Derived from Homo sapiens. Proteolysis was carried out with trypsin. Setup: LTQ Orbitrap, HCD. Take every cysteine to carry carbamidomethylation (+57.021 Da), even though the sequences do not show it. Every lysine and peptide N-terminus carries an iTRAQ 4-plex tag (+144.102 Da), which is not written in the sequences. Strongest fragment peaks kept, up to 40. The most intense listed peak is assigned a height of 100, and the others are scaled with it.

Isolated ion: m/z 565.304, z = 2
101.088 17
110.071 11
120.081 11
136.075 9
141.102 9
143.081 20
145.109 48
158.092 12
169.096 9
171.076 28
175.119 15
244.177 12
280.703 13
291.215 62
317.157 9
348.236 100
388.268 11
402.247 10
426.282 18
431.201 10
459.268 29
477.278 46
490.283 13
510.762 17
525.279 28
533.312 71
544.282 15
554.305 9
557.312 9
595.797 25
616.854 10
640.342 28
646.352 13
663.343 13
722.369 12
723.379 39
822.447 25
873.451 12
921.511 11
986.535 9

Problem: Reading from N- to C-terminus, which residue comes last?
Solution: That is lysine (K).

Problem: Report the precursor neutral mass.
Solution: 1128.593 Da. Working: subtract the proton mass 1.00728 from the m/z, then multiply by 2.

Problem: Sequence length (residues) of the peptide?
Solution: The peptide is 7 residues long.

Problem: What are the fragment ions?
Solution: 136.075 imm. Y, 145.109 tag ion, 244.177 b1, 291.215 y1, 348.236 y2, 426.282 b3-64, 459.268 y3-18, 477.278 y3, 490.283 b3, 533.312 p-64^2, 640.342 y4, 723.379 y5-64, 822.447 y6-64

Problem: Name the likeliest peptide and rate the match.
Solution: VVM(ox)YEGK
Estimated confidence: fairly high, 90%

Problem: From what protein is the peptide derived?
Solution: Thrombospondin-1 (THBS1, P07996), residues 1123 to 1129.

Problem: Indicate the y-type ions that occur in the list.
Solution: y1, y2, y3 and y4.